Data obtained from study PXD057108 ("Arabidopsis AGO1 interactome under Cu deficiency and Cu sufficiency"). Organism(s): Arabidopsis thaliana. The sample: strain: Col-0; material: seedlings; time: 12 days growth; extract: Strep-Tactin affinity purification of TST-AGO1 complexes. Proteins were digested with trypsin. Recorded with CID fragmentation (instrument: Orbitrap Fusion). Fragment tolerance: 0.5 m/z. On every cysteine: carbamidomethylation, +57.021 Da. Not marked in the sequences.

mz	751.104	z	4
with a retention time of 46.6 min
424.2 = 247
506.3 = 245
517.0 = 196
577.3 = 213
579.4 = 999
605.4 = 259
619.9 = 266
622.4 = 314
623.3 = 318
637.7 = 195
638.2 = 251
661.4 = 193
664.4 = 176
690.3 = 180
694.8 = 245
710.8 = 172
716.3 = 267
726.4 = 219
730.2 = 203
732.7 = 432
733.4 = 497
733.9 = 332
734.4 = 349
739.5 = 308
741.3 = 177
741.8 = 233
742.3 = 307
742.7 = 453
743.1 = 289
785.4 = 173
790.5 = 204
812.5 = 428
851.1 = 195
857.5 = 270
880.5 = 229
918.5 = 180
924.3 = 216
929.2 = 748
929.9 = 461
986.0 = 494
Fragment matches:
ion	m/z
y9 2+	517.0
b10 2+	605.4
b16 3+	619.9
y6	661.4
y13 2+	694.8
y19 3+	739.5
b14 2+	851.1
y8	918.5
b16 2+	929.2
Candidates, best first:
* TREGNDLYMEM[+15.9949]KESGVINEQNLAESK (confidence 0.30)
* TREGNDLYMEM[+15.9949]KESGVINEQNIAESK (confidence 0.30)
* TREGNDLYM[+15.9949]EMKESGVINEQNLAESK (confidence 0.30)
Measured neutral mass: 3000.387 Da